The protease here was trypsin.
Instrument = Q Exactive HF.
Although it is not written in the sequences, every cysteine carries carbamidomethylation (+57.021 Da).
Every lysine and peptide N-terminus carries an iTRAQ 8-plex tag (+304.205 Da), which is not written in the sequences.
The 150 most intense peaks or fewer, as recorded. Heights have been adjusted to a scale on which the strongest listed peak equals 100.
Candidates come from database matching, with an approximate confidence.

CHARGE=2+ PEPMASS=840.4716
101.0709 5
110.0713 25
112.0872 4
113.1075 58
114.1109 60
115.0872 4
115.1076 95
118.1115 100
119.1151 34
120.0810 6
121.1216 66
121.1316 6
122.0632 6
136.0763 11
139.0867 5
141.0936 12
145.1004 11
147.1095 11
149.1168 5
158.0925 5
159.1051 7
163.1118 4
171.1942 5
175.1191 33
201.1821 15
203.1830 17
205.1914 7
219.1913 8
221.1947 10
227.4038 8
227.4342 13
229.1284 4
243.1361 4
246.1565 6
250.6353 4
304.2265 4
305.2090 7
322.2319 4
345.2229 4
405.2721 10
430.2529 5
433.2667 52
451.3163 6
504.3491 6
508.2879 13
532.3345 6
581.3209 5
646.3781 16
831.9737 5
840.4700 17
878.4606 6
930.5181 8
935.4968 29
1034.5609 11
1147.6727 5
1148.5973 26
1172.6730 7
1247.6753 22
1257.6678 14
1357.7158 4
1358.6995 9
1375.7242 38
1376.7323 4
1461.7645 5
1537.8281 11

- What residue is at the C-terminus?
  Arginine, i.e. R.

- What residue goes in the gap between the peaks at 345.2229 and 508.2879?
  The interval measures 163.0650 and matches tyrosine (Y), residue mass 163.0633.

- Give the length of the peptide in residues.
  It contains 13 residues.

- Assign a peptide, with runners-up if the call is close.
  - QVNVGGALEYVAR (firm)

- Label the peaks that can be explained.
  101.0709 -> immonium Q | 112.0872 -> immonium R-NH3 | 113.1075 -> tag reporter | 114.1109 -> tag reporter | 115.1076 -> tag reporter | 118.1115 -> tag reporter | 119.1151 -> tag reporter | 121.1216 -> tag reporter | 136.0763 -> immonium Y | 158.0925 -> y1-NH3 | 175.1191 -> y1 | 229.1284 -> y2-NH3 | 246.1565 -> y2 | 305.2090 -> intact tag | 345.2229 -> y3 | 405.2721 -> a1 | 433.2667 -> b1 | 504.3491 -> a2 | 508.2879 -> y4 | 532.3345 -> b2 | 646.3781 -> b3 | 831.9737 -> p-NH3²⁺ | 840.4700 -> p²⁺ | 878.4606 -> y8 | 930.5181 -> b7 | 935.4968 -> y9 | 1034.5609 -> y10 | 1148.5973 -> y11 | 1172.6730 -> b9 | 1247.6753 -> y12

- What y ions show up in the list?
  y1, y2, y3, y4, y8, y9, y10, y11 and y12.

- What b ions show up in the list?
  b1, b2, b3, b7 and b9.